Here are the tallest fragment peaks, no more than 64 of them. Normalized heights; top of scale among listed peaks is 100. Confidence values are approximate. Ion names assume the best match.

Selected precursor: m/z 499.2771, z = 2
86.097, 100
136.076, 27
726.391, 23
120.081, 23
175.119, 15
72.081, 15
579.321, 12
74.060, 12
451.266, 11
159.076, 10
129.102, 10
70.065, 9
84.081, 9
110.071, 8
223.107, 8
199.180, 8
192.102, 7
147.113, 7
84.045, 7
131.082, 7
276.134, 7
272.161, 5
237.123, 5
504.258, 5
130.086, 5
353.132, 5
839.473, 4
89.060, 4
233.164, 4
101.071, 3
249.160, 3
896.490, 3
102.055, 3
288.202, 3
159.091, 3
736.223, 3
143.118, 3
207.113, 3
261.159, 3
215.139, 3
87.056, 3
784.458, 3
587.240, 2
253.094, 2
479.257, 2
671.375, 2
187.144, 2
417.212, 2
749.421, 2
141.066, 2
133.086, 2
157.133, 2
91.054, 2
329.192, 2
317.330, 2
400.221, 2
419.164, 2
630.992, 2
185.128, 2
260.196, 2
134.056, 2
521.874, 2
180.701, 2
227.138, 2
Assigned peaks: 175.12 y1, 288.20 y2, 451.27 y3, 579.32 y4, 726.39 y5, 839.47 y6, 896.49 y7, 159.08 b2, 272.16 b3, 141.07 b2-H2O, 74.06 a1, 131.08 a2, 233.16 int(LF-CO), 261.16 int(LF), 276.13 int(FQ), 84.05 imm(Q-NH3), 86.10 imm(L/I), 101.07 imm(Q), 120.08 imm(F), 136.08 imm(Y)
Ranking:
- TGLFQYIR, probability 99%
Molecular formula: C47H72N12O12; Calculated mass: 996.5393 Da; Precursor error: +0.4 ppm; Bond coverage: 7 of 7; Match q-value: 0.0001; Protein: Vacuolar protein sorting 13 homolog B (VPS13B, A0A8C0SL38); Protein positions: 2300-2307; Species: Canis lupus; Observed mass: 996.540 Da; Order taken from the database: none

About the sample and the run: This sample is of Canis lupus familiaris origin. Conditions of this sample: strain: MDCK; material: cells; genotype: FLAG-tagged ASK1 stable expression with tetracycline-inducible Scrib shRNA; extract: biotin switch, anti-FLAG immunoprecipitation of ASK1, trypsin digest. The protease here was trypsin. Measurements were performed with Q Exactive as the instrument.